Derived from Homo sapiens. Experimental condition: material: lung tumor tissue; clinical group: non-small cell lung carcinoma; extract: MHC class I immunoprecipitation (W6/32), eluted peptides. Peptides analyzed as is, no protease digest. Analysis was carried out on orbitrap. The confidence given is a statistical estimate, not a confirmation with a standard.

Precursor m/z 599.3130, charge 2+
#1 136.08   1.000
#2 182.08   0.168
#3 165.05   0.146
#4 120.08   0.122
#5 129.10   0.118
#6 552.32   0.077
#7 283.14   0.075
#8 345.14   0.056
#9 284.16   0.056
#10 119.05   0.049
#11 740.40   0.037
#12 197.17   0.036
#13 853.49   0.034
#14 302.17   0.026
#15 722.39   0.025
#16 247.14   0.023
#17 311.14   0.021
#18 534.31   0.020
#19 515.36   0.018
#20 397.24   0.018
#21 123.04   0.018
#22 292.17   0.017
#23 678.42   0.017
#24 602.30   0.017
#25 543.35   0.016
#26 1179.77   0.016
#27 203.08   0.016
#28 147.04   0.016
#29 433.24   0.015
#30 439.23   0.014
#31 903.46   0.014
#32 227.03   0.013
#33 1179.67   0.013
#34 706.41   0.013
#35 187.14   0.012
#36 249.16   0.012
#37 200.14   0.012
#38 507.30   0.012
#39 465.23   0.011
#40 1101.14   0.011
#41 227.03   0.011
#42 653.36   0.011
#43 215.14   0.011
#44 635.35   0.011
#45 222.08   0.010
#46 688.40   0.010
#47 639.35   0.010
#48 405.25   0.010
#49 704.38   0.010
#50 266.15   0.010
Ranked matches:
#1 FYKISTLYY - 99%
Chemical formula: C61H84N10O15
Calculated monoisotopic mass: 1196.6118 Da
Precursor mass error: -0.3 ppm
Explained intensity: 72%
Bonds covered: 7 of 8
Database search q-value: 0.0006
Protein: DnaJ homolog subfamily C member 3 (DNAJC3, Q13217)
Location: 225-233
Species: Homo sapiens
Observed mass: 1196.611 Da
Order not fixed by the main ion series: F1-Y2
Annotation:
  136.08 immonium Y
  182.08 y(1)
  120.08 immonium F
  552.32 b(4)
  283.14 a(2)
  345.14 y(2)
  284.16 IST-H2O internal
  740.40 b(6)
  853.49 b(7)
  302.17 IST internal
  722.39 b(6)-H2O
  311.14 b(2)
  534.31 b(4)-H2O
  292.17 YK internal
  439.23 b(3)
  187.14 TL-CO internal
  465.23 STLY internal
  215.14 TL internal
  639.35 b(5)
  405.25 YKI internal